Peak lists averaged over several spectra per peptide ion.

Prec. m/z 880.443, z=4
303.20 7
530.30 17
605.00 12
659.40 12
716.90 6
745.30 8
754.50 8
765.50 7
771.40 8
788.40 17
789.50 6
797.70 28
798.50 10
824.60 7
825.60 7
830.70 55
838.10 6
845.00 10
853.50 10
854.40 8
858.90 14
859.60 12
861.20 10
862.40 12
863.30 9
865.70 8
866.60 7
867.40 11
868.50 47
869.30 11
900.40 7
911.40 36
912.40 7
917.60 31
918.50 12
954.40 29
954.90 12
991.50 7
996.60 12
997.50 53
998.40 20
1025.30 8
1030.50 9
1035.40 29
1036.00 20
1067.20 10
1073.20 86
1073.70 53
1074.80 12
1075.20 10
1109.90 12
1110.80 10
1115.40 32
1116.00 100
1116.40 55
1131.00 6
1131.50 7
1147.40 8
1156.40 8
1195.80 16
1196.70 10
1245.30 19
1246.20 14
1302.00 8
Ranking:
#1 HLHHFSTFGGSPLAC[+57.0215]AIGSAVLEVIEEENLQR - very strong, 99%
Mods: carbamidomethylation on C15
Cleavages seen: 15 of 31
Marked peaks:
303.20 7 y2
530.30 17 y4
605.00 12 b11++
659.40 12 y5
716.90 6 b21+++
745.30 8 b14++
754.50 8 b22+++
765.50 7 n/a
771.40 8 n/a
788.40 17 y6
789.50 6 y6 iso1
797.70 28 b23+++
798.50 10 n/a
824.60 7 n/a
825.60 7 n/a
830.70 55 b24+++
838.10 6 n/a
845.00 10 n/a
853.50 10 n/a
854.40 8 n/a
858.90 14 n/a
859.60 12 n/a
861.20 10 b16++
862.40 12 n/a
863.30 9 n/a
865.70 8 n/a
866.60 7 n/a
867.40 11 n/a
868.50 47 b25+++
869.30 11 n/a
900.40 7 n/a
911.40 36 b26+++
912.40 7 n/a
917.60 31 b17++ or y7
918.50 12 n/a
954.40 29 b27+++
954.90 12 n/a
991.50 7 n/a
996.60 12 n/a
997.50 53 b28+++
998.40 20 n/a
1025.30 8 b20++
1030.50 9 y8
1035.40 29 b29+++
1036.00 20 n/a
1067.20 10 n/a
1073.20 86 b30+++
1073.70 53 n/a
1074.80 12 n/a
1075.20 10 n/a
1109.90 12 n/a
1110.80 10 n/a
1115.40 32 n/a
1116.00 100 b31+++
1116.40 55 n/a
1131.00 6 n/a
1131.50 7 b22++
1147.40 8 n/a
1156.40 8 y21++
1195.80 16 b23++
1196.70 10 n/a
1245.30 19 b24++
1246.20 14 n/a
1302.00 8 b25++

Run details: In terms of species, the sample is from Rattus norvegicus. Tandem mass spectra were obtained by CID. Fragment m/z values are accurate only to about 0.5.